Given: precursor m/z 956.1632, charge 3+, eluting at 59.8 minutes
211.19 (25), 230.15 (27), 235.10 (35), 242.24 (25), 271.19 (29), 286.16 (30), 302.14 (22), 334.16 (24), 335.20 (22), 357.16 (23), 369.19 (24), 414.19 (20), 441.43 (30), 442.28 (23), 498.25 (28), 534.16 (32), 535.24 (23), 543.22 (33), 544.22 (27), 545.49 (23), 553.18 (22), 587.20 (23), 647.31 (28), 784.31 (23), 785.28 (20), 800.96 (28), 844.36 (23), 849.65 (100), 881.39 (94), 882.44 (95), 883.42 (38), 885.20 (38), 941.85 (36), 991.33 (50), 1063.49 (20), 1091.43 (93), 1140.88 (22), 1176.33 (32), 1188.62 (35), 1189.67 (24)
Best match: DGITEAVSIVLAPHFSTFSVQSYNKR - fairly confident, 90%
Mods: none
Calculated monoisotopic mass: 2865.4661 Da
Precursor error: +0.6 ppm
Explained intensity: 39%
Bonds covered: 10 of 25
Protein match: Coproporphyrin III ferrochelatase (cpfC, P32396)
Organism: Bacillus subtilis
Residues the ladder does not order: D1-I3, T4-E5, S8-I9, H14-Q21, S22-R26
Explained peaks: y5++ = 334.16, y13++ = 800.96, y14++ = 849.65, y15++ = 885.20, y16++ = 941.85, y17++ = 991.33, y19++ = 1091.43, y20++ = 1140.88, y21++ = 1176.33, b3 = 286.16, b6 = 587.20, b4-H2O = 369.19, b5-H2O = 498.25

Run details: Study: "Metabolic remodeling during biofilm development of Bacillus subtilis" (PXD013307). Species of origin: Bacillus subtilis subsp. subtilis NCIB 3610 = ATCC 6051 = DSM 10. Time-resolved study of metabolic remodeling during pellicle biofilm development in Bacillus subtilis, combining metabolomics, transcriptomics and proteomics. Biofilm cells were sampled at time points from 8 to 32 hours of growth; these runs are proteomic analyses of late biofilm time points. Conditions of this sample: strain: NCIB 3610; material: pellicle biofilm cells; time: 32 h. Proteolytic enzyme: trypsin. Fragmentation type: HCD. Fragment tolerance: 0.5 m/z.